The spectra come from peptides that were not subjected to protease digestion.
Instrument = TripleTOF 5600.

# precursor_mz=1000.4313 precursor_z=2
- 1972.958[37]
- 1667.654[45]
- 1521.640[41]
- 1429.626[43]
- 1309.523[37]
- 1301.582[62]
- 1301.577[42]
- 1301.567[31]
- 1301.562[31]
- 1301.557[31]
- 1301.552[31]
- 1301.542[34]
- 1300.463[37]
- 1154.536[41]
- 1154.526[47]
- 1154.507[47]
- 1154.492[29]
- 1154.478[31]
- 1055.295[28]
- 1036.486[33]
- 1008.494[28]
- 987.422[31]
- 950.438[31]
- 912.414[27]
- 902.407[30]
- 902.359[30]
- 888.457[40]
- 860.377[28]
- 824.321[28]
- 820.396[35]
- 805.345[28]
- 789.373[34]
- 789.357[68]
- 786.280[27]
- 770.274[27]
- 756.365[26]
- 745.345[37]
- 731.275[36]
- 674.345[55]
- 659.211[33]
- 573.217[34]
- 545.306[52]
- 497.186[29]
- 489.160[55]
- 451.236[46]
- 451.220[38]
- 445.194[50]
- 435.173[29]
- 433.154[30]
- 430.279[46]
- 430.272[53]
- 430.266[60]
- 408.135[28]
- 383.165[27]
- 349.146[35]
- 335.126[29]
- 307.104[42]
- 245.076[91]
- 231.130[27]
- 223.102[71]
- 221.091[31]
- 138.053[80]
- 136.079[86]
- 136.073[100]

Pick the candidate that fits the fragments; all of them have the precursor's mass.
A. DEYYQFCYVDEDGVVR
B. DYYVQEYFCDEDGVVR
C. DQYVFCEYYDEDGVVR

Candidate A.

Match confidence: 0.99
Interpreted peaks:
136.07  imm Y
245.08  b2
1301.58  y11
674.35  y6
545.31  y5
1154.51  y10
430.28  y4
1429.63  y12
888.46  y8
789.37  y7
408.14  b3